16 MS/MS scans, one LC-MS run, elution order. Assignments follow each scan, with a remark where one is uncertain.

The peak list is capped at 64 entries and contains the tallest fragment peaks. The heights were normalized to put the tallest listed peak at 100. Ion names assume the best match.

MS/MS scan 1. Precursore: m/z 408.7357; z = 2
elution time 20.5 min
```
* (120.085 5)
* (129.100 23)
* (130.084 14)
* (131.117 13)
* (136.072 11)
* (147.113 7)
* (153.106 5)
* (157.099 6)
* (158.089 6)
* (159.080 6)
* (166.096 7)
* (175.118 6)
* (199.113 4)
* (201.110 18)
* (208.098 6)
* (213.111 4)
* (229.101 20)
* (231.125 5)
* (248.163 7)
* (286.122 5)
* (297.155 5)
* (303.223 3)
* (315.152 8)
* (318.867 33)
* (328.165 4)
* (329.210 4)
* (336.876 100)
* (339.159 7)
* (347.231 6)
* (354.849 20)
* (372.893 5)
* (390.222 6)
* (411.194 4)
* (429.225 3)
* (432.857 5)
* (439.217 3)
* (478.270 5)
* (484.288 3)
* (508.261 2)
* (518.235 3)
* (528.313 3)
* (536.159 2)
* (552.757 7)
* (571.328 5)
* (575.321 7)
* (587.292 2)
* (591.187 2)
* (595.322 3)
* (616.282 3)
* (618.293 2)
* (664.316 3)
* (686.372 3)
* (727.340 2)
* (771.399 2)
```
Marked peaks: {"y1-17": 130.084, "y1": 147.113, "y4-17(2+)": 231.125, "y2": 248.163, "y3": 347.231, "y4": 478.270, "y5": 575.321}
Putative peptide: LQPMVTK
Certainty: very likely
Explained intensity: 11% | From protein: glycine oxidase (Cgl2039, Q8NNY8)

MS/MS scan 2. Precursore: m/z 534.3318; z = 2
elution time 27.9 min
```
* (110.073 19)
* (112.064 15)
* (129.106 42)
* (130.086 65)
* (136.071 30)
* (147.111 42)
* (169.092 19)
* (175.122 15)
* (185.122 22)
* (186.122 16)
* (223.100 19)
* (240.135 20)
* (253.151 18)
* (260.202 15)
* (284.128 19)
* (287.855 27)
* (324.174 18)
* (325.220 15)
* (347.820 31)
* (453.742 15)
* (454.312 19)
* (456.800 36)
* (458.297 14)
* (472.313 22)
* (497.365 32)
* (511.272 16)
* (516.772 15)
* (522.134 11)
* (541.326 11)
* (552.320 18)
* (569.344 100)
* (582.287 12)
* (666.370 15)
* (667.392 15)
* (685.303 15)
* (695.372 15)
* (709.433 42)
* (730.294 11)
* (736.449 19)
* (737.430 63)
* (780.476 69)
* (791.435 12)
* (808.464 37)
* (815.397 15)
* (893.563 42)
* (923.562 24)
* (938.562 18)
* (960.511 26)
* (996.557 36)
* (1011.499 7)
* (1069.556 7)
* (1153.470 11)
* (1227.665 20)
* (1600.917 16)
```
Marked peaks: {"y1-17": 130.086, "y1": 147.111, "internal PAA": 240.135, "y2": 260.202, "b4": 454.312, "b5-17": 552.320, "b5": 569.344, "a7": 709.433, "b7": 737.430, "a8": 780.476, "b8-17": 791.435, "b8": 808.464}
Putative peptide: LLARDPAALK
Certainty: near certain
Explained intensity: 38% | From protein: Carboxymuconolactone decarboxylase-like domain-containing protein (Cgl2435, Q8NMX8)

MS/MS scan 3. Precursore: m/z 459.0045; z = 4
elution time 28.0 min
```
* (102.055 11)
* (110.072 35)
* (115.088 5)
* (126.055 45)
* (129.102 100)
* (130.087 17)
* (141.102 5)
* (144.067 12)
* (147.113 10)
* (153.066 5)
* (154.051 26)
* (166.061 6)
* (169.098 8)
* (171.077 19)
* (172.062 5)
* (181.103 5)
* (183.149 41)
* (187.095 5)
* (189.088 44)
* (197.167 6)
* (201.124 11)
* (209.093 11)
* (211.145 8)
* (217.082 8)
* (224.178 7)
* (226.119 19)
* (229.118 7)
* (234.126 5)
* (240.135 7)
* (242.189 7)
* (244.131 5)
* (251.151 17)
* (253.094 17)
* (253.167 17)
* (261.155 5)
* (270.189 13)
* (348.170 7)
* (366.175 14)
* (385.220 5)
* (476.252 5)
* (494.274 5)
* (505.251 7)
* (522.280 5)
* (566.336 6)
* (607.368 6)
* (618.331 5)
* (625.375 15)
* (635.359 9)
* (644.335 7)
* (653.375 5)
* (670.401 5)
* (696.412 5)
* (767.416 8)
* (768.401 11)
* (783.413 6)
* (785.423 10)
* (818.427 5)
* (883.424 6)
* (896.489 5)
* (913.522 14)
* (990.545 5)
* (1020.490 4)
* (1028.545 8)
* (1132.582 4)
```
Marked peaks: {"Imm-E": 102.055, "Imm-H": 110.072, "y1-18": 129.102, "y1-17": 130.087, "y1": 147.113, "a2": 189.088, "b2": 217.082, "internal PAA": 240.135, "y2-17": 244.131, "y2": 261.155, "internal LHD": 366.175, "internal DLR": 385.220, "y5": 476.252, "internal KLHD": 494.274, "internal HDLR": 522.280, "y7": 644.335, "y8-17": 783.413, "y9-17": 896.489, "y9": 913.522, "y10": 1028.545}
Putative peptide: SEPIKLHDLRPAAGSNK
Certainty: very likely
Explained intensity: 41% | From protein: Large ribosomal subunit protein uL15 (rplO, P0C544)

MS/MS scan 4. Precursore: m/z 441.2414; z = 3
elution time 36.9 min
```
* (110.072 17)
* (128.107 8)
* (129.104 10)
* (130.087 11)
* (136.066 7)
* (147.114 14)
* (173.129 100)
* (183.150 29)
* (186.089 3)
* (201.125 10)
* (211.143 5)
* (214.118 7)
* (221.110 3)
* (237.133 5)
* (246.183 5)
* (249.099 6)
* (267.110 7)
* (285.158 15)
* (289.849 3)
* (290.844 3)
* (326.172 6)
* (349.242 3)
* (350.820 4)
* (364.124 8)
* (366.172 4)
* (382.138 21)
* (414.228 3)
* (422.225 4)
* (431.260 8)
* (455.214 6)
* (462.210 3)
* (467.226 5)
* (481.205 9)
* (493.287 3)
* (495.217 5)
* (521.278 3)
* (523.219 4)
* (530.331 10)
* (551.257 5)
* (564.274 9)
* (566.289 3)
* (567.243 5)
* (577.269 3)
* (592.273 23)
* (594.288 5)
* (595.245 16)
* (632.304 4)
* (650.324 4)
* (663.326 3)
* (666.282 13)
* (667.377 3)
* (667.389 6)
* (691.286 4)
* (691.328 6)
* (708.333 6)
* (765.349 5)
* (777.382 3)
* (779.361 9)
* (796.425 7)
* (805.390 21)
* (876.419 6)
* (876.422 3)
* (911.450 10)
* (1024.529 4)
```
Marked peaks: {"Imm-H": 110.072, "y1-18": 129.104, "y1-17": 130.087, "y1": 147.114, "a2": 173.129, "b2": 201.125, "y2": 246.183, "internal VNA": 285.158, "internal PID": 326.172, "internal DEH-18": 364.124, "internal DEH": 382.138, "y4-17": 414.228, "y4": 431.260, "internal PIDE": 455.214, "internal DEHV": 481.205, "internal IDEH": 495.217, "y5": 530.331, "internal PIDEH": 592.273, "y6": 667.389, "y7": 796.425, "y8": 911.450, "y9": 1024.529}
Putative peptide: SLPIDEHVNAVK
Certainty: near certain
Explained intensity: 54% | From protein: UTP--glucose-1-phosphate uridylyltransferase (cgR_0995, A0AB72V9K2)

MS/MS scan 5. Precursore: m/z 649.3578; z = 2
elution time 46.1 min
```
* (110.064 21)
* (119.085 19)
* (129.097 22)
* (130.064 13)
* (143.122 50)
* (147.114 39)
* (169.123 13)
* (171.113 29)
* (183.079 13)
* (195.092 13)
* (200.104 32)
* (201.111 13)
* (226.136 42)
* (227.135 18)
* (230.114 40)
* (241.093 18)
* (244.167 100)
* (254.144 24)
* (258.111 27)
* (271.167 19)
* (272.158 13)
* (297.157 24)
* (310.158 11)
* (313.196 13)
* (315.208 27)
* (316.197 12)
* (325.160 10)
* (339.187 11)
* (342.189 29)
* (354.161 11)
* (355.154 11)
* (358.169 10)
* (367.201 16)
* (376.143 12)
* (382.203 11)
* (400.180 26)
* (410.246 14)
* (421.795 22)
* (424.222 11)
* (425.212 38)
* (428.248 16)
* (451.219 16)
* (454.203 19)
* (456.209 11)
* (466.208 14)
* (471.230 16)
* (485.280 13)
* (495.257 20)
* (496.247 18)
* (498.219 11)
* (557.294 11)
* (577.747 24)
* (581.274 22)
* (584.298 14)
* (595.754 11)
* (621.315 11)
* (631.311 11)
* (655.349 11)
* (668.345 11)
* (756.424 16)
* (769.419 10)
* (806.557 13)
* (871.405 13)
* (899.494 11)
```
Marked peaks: {"y1": 147.114, "b2": 171.113, "y2-17": 227.135, "y2": 244.167, "b3": 272.158, "y3": 315.208, "b4-18": 382.203, "y7": 756.424}
Putative peptide: GLTQAAAQELAPK
Certainty: near certain
Explained intensity: 21% | From protein: diacetyl reductase [(S)-acetoin forming] (Cgl2674, Q8NMA4)

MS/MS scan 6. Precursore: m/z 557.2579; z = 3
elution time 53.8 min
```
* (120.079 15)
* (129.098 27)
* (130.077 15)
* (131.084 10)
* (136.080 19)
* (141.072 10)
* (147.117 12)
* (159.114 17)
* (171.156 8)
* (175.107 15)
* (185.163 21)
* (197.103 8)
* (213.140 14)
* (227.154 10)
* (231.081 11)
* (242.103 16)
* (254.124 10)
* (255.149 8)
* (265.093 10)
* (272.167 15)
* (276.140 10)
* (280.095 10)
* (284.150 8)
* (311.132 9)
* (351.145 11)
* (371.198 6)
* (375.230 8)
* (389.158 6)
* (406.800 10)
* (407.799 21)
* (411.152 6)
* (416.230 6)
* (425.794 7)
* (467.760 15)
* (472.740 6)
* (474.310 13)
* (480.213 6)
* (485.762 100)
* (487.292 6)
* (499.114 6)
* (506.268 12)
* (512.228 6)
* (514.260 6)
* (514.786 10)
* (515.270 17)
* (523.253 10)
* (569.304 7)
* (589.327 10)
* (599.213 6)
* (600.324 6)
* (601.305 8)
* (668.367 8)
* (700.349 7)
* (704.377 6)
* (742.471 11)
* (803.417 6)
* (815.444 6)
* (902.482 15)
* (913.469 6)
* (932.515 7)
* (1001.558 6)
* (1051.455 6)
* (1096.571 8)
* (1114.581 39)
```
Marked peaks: {"Imm-F": 120.079, "a2": 131.084, "y4": 569.304, "y10(2+)": 601.305, "y6": 815.444, "y7": 902.482}
Putative peptide: GTM[Oxidation]YDPSSVFYMKK
Certainty: very likely
Explained intensity: 8% | From protein: Fructose-1,6-bisphosphatase class 2 (glpX, Q6M6E7)

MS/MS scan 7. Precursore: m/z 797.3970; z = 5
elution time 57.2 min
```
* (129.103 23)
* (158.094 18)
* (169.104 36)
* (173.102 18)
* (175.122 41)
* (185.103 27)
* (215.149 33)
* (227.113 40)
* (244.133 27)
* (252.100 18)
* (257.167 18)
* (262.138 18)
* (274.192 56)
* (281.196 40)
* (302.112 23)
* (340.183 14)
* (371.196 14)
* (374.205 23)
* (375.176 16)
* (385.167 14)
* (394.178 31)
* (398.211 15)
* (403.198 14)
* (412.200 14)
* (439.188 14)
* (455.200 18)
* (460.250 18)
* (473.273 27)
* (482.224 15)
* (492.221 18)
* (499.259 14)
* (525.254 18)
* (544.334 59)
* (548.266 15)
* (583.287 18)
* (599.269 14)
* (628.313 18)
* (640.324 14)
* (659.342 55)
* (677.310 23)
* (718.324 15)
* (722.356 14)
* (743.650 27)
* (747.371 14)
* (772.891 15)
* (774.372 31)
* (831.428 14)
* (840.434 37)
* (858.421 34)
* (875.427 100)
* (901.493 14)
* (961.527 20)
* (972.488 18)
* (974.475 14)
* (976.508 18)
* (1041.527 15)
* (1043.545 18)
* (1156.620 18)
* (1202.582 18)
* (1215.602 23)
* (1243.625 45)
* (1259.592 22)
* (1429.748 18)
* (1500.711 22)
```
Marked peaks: {"y1-17": 158.094, "y1": 175.122, "b3": 371.196, "y6": 659.342, "y7": 774.372, "y8": 875.427, "y9": 974.475, "y11": 1202.582, "b12": 1243.625, "y12": 1259.592}
Putative peptide: LEQIRAEMAGGSLTAGNKQESIEAPAAGNNVTDDAVAQR
Certainty: toss-up

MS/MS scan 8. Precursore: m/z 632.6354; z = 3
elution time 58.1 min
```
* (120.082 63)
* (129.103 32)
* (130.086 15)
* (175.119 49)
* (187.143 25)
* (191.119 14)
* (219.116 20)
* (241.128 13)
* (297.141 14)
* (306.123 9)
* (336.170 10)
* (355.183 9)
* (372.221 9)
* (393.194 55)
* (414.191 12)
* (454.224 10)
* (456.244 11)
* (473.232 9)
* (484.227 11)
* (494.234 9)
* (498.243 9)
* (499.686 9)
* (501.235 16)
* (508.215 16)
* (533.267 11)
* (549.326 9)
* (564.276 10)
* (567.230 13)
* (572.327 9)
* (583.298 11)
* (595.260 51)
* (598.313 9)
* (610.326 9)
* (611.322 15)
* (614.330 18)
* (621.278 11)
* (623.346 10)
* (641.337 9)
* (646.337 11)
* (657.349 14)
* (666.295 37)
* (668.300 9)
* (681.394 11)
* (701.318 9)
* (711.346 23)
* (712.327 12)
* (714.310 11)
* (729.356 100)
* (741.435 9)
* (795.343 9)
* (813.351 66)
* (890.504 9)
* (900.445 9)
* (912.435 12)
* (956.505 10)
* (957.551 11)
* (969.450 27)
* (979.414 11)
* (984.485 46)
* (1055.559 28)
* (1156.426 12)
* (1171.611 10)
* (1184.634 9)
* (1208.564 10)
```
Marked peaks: {"Imm-F": 120.082, "y1": 175.119, "internal FA-28": 191.119, "internal FA": 219.116, "b2-17": 241.128, "y3": 393.194, "b9-17(2+)": 484.227, "b4": 501.235, "y4": 508.215, "b10-18(2+)": 533.267, "y5": 595.260, "b5": 614.330, "y6": 666.295, "b6-18": 711.346, "b6-17": 712.327, "b6": 729.356, "y7-18": 795.343, "y7": 813.351, "y8": 912.435, "y9": 969.450, "b9": 984.485}
Putative peptide: TRNEIDPTGVFASDMSR
Certainty: near certain
Explained intensity: 57% | From protein: FAD/FMN-containing dehydrogenases (Cgl0190, Q8NTW2)

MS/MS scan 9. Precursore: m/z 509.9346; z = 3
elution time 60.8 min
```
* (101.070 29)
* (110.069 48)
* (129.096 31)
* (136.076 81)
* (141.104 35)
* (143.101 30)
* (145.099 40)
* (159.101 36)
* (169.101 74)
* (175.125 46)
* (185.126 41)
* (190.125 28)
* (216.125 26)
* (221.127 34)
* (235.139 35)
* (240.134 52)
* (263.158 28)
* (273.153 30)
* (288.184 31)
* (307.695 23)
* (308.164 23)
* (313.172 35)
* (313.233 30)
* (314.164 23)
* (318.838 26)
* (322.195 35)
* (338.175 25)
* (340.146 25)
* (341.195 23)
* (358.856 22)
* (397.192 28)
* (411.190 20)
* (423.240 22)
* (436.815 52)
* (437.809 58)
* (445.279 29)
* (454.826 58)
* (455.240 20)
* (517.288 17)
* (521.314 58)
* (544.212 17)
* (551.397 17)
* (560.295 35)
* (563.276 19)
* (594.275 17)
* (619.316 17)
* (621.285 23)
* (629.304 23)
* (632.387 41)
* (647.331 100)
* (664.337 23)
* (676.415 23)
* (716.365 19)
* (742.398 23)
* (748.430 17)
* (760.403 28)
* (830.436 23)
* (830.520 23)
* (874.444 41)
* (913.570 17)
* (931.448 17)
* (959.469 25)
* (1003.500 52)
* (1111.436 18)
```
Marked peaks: {"Imm-H": 110.069, "a2": 145.099, "y3": 423.240, "y4": 560.295, "y5-18": 629.304, "y5": 647.331, "y6-18": 742.398, "y6": 760.403, "y7": 874.444, "y8": 1003.500}
Putative peptide: TAPAALENLSHTFR
Certainty: very likely
Explained intensity: 20% | From protein: Predicted nucleoside-diphosphate sugar epimerases (SulA family) (Cgl1614, Q8NQ37)

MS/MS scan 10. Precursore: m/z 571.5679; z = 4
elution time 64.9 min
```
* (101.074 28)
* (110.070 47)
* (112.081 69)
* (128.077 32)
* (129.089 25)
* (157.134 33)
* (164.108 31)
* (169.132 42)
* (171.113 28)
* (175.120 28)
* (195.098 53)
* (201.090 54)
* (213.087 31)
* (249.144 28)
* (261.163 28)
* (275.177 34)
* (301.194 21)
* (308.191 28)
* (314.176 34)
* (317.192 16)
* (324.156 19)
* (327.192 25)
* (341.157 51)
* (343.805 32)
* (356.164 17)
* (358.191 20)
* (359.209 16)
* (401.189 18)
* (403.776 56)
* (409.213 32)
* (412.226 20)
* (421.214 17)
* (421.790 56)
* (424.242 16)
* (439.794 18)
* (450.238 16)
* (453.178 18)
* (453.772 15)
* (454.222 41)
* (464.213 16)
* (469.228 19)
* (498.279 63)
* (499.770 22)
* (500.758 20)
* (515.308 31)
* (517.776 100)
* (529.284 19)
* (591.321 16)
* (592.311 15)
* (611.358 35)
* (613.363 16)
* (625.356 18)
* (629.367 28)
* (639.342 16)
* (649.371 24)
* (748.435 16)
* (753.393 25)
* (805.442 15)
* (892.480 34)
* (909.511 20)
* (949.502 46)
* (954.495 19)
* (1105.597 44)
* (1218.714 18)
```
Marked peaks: {"Imm-H": 110.070, "y1": 175.120, "b2": 201.090, "b3": 314.176, "y4-17": 498.279, "y4": 515.308, "y5-17": 611.358, "b6": 639.342, "y6-17": 748.435, "y7-17": 805.442, "y8-17": 892.480, "y8": 909.511, "y11": 1218.714}
Putative peptide: EALLPDQQVALPVSGHLPSRR
Certainty: very likely
Explained intensity: 22% | From protein: Polyketide synthase modules and related proteins (Cgl2871, Q8NLR7)

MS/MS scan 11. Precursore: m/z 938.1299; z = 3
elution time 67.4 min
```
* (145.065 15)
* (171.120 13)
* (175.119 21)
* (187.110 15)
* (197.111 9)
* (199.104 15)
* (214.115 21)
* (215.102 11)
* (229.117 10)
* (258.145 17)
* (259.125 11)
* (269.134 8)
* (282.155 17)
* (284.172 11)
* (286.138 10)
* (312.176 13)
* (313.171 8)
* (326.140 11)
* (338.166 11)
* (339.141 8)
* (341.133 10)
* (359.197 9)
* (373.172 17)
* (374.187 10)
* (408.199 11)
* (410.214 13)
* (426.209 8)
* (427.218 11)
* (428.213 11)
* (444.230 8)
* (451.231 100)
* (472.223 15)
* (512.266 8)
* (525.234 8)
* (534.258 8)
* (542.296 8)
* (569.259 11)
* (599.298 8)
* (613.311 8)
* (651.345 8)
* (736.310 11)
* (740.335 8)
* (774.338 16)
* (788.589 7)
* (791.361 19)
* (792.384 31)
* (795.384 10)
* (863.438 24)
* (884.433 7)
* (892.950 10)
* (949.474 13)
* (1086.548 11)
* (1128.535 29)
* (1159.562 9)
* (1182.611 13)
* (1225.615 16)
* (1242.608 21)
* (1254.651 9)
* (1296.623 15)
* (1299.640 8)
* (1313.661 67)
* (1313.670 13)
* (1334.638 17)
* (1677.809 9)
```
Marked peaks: {"y1": 175.119, "internal DV": 215.102, "internal LD": 229.117, "b3": 258.145, "internal GLD": 286.138, "b4": 373.172, "internal DVNV": 428.213, "y3": 451.231, "b6-17": 569.259, "y6-17": 774.338, "y6": 791.361, "y17(2+)": 949.474, "y9-17": 1128.535, "y11-17": 1296.623, "y11": 1313.661}
Putative peptide: SGLDVNVETLPTGTDAPPTRPQDFER
Certainty: very likely
Explained intensity: 39% | From protein: Hypothetical membrane protein (Cgl0125, Q8NU24)

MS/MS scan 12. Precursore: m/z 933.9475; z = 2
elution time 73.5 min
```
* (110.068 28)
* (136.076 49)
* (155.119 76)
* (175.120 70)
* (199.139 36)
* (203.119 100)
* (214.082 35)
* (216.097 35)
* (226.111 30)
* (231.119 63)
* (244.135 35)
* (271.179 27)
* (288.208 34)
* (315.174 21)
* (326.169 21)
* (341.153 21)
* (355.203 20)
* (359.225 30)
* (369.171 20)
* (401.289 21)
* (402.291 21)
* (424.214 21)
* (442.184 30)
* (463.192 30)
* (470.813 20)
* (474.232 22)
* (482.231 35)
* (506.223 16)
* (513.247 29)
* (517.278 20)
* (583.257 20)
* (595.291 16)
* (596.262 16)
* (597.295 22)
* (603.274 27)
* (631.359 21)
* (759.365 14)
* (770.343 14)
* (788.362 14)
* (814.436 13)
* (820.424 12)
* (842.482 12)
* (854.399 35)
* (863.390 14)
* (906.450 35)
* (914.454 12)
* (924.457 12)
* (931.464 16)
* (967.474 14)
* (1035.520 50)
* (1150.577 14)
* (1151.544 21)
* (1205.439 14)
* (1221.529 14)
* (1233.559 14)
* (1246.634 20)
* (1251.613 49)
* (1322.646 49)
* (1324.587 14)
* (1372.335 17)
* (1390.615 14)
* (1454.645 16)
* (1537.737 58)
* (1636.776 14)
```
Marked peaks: {"y1": 175.120, "a2": 203.119, "internal SGA": 216.097, "b2": 231.119, "y2-17": 271.179, "y2": 288.208, "y3": 401.289, "b5": 474.232, "y7": 906.450, "y8": 1035.520, "y10-18": 1233.559, "y10": 1251.613, "y11": 1322.646, "y14": 1537.737, "y15": 1636.776}
Putative peptide: VMVSGAATDEEFNDLLR
Certainty: near certain
Explained intensity: 37% | From protein: DUF4245 domain-containing protein (Cgl1020, Q8NRM8)

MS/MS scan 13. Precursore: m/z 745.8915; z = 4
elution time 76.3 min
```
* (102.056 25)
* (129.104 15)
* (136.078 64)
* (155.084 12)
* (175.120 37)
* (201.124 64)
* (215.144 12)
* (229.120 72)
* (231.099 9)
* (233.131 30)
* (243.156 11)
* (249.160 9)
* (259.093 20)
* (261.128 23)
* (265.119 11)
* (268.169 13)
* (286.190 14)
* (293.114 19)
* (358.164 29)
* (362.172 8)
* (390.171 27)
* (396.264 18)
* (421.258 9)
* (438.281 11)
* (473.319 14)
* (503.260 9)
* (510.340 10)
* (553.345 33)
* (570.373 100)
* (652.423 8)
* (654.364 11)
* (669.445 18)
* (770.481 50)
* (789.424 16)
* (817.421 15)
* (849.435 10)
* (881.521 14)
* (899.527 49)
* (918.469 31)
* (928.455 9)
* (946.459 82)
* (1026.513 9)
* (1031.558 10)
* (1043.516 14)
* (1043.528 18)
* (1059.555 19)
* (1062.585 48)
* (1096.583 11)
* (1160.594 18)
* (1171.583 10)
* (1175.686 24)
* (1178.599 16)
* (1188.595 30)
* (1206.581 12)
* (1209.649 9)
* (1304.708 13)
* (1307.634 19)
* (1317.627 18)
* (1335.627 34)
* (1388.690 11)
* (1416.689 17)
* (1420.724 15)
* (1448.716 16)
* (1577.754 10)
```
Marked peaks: {"Imm-E": 102.056, "Imm-Y": 136.078, "y1": 175.120, "a2": 201.124, "b2": 229.120, "internal ET": 231.099, "internal EE": 259.093, "internal YE-28": 265.119, "y2-17": 286.190, "internal YE": 293.114, "b3": 358.164, "internal PALR": 438.281, "y4": 473.319, "y5-17": 553.345, "y5": 570.373, "y6-17": 652.423, "y6": 669.445, "y7": 770.481, "y8-18": 881.521, "y8": 899.527, "y9": 1062.585, "y19(2+)": 1171.583, "y10": 1175.686, "y11": 1304.708, "b12": 1416.689}
Putative peptide: VEELPALRESYEPYELYETVPGLKR
Certainty: very likely
Alternatives: VEELPALRESYQPYELYETVPGLKR selected as M+1, long shot
More than one sequence is compatible with the scan.
Explained intensity: 54% | From protein: Alpha-1,4 glucan phosphorylase (Cgl1308, Q8NQW4)

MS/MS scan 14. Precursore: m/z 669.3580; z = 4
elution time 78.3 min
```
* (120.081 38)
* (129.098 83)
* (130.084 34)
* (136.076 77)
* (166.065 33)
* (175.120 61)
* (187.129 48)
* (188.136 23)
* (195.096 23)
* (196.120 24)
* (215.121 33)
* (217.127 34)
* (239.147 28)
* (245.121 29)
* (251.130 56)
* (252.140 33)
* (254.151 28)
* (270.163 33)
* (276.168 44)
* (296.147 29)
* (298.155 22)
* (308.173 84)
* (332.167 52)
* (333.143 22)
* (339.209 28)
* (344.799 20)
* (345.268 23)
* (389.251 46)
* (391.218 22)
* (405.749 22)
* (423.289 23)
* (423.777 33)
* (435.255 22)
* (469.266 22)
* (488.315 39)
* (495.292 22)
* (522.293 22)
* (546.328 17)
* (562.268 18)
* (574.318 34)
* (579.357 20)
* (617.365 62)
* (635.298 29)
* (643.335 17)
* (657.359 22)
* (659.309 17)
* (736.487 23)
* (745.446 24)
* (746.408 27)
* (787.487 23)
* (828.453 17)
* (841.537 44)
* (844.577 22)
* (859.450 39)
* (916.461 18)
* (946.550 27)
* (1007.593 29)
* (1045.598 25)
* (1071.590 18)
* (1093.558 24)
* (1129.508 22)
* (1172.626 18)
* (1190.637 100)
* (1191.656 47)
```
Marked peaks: {"Imm-F": 120.081, "Imm-Y": 136.076, "y1": 175.120, "y2": 276.168, "b3": 308.173, "y3": 389.251, "y4": 488.315, "y5": 617.365, "b8-18": 745.446, "y6": 746.408, "y10-18": 1172.626, "y10": 1190.637}
Putative peptide: IHGLTIGADDYVTKPFSLEEVITR
Certainty: very likely
Explained intensity: 30% | From protein: Two-component system, response regulators consisting of a CheY-like receiver domain and a HTH DNA-binding domain (Cgl2607, Q8NMG8)

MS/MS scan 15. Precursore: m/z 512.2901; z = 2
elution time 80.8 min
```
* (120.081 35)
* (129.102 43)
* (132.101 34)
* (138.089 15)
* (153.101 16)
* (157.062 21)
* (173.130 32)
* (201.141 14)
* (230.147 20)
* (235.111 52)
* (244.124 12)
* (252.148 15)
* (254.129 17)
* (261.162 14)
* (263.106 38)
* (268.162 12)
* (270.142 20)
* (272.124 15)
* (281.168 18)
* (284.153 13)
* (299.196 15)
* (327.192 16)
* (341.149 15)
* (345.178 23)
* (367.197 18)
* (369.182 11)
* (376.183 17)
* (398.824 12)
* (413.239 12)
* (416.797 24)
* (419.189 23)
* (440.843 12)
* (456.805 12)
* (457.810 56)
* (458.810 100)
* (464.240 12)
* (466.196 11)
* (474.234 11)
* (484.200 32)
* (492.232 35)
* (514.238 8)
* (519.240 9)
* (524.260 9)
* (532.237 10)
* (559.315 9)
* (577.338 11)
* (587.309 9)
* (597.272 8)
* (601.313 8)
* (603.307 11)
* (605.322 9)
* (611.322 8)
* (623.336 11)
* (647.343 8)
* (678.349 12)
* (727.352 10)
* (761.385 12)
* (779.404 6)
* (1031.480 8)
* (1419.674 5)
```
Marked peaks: {"Imm-F": 120.081, "y1": 132.101, "b2": 230.147, "b3": 345.178, "b4-18": 474.234, "b5-18": 587.309, "b5": 605.322, "b7-18": 761.385, "b7": 779.404}
Putative peptide: TKDFLSSLL
Certainty: very likely
Explained intensity: 14% | From protein: Arginine transport ATP-binding protein ArgV (argV, Q8NQU4)

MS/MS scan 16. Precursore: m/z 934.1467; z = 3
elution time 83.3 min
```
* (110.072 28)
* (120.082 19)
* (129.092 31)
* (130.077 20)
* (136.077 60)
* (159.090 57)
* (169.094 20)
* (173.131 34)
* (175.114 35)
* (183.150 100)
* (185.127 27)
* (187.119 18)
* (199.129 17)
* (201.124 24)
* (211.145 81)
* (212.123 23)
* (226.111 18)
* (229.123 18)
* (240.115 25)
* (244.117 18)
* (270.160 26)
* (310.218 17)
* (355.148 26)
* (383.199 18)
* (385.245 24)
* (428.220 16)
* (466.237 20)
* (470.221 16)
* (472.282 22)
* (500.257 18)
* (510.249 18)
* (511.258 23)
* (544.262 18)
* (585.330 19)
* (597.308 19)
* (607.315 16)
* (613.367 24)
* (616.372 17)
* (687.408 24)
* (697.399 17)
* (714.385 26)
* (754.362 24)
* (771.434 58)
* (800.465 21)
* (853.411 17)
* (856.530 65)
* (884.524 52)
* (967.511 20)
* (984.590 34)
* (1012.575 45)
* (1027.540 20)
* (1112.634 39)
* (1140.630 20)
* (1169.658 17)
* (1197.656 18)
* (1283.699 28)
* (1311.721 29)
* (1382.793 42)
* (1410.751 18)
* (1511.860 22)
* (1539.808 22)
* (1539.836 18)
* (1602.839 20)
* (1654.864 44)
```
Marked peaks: {"Imm-Y": 136.077, "Imm-W": 159.090, "y4": 385.245, "b5": 613.367, "b7": 771.434, "b8": 884.524, "b9": 1012.575, "a10": 1112.634, "b10": 1140.630, "a11": 1169.658, "b11": 1197.656, "b13": 1410.751, "b14": 1539.808}
Putative peptide: LRETLTGIQQGNVEDQNGWLYPLVG
Certainty: very likely
Explained intensity: 25% | From protein: branched-chain-amino-acid transaminase (Cgl2204, Q79VE5)

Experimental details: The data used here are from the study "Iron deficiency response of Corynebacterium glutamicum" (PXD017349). Species of origin: Corynebacterium glutamicum ATCC 13032. Cells disrupted by bead beating; soluble proteins digested in solution with trypsin; ultrafiltered through a 10 kDa filter; nanoLC-MS/MS shotgun (DDA) and SWATH-MS on a TripleTOF 6600. The sample: strain: ATCC 13032; genotype: wild type; material: cells; medium: glucose minimal medium; time: late exponential phase; treatment: regular iron; dose: 36 µM iron. The digestion used trypsin. Spectra were acquired on TripleTOF 6600.